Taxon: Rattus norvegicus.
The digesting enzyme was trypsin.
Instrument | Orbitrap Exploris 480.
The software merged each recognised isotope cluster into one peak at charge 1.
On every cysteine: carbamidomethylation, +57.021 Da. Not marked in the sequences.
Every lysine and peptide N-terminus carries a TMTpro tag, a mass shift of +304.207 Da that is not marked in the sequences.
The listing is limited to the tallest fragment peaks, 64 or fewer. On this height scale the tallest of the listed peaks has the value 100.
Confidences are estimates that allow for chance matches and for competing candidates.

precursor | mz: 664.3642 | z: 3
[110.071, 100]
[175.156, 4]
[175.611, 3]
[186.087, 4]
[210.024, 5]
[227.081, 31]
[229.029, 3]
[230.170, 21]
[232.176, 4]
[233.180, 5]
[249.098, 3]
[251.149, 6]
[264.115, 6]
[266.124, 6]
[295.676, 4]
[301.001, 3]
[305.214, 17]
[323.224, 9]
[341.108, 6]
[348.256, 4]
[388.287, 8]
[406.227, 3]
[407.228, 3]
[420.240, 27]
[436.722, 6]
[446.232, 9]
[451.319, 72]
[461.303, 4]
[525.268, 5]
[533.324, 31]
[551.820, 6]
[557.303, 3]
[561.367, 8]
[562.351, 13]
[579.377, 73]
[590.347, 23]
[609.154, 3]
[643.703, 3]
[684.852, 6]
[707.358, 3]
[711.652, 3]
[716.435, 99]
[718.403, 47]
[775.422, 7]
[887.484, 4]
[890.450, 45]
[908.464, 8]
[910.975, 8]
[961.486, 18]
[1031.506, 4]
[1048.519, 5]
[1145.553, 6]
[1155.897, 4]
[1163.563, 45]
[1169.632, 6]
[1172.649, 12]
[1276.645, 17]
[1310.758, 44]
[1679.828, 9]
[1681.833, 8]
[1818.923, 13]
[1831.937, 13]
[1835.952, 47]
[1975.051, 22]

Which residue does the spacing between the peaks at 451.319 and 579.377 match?
The gap is 128.058, which matches glutamine (Q), residue mass 128.059.

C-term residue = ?
Residue: lysine (K).

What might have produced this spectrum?
DIGQGDASNLHQK
Probability correct: 0.99

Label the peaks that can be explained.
{"imm. H": 110.07, "y3": 716.44, "y2": 579.38, "y1": 451.32, "b4": 718.40, "b6": 890.45, "b2": 533.32, "b1": 420.24, "b3": 590.35, "b7": 961.49, "cleaved tag": 305.21, "a3": 562.35, "y2-H2O": 561.37, "b5": 775.42, "internal LH": 251.15, "internal HQ": 266.12, "b8": 1048.52, "internal GQ": 186.09}

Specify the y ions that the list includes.
y1, y2 and y3.

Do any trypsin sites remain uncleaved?
None were missed.

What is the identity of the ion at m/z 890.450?
It is b6 at m/z 890.450: the first 6 residues (DIGQGD), charge 1+.

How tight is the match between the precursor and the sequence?
The theoretical value, m/z 664.3649, yields a relative error of -1.1 ppm.